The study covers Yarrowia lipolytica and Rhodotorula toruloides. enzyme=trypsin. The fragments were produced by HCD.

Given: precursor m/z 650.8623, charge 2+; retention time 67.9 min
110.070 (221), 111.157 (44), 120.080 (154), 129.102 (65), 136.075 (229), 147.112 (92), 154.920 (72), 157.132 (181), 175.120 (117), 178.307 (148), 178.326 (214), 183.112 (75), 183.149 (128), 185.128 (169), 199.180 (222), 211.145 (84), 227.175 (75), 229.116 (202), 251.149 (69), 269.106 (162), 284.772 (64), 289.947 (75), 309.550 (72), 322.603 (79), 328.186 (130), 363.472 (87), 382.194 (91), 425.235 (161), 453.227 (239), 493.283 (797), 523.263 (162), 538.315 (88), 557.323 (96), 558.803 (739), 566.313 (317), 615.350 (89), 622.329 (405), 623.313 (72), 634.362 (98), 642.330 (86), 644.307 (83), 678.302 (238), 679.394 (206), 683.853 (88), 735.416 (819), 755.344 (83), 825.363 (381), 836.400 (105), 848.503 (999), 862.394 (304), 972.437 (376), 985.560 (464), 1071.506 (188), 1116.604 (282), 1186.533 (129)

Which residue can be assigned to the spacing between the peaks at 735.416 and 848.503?
The gap comes to 113.087. The residue that fits is leucine or isoleucine (L/I), residue mass 113.084.

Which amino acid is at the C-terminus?
Arginine, symbol R.

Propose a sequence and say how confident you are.
AIMHLLVNFSR
Confidence in the match: 0.99

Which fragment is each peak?
y1 at 175.12 | y4 at 523.26 | y5 at 622.33 | y6 at 735.42 | y7 at 848.50 | y8 at 985.56 | y8^2+ at 493.28 | y9 at 1116.60 | y9^2+ at 558.80 | y10^2+ at 615.35 | b2 at 185.13 | b4 at 453.23 | b5 at 566.31 | b6 at 679.39 | a2 at 157.13 | a4 at 425.24 | a5 at 538.32 | internal LL-CO at 199.18 | internal LL at 227.18 | internal HL at 251.15 | internal MH at 269.11 | internal IMH at 382.19 | Imm-H at 110.07 | Imm-F at 120.08

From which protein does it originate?
dynamin GTPase (FGENESH: predicted gene_9.12, A0A0K3CK64, Rhodotorula toruloides), residues 800 to 810; number of other genes with the same peptide: 2.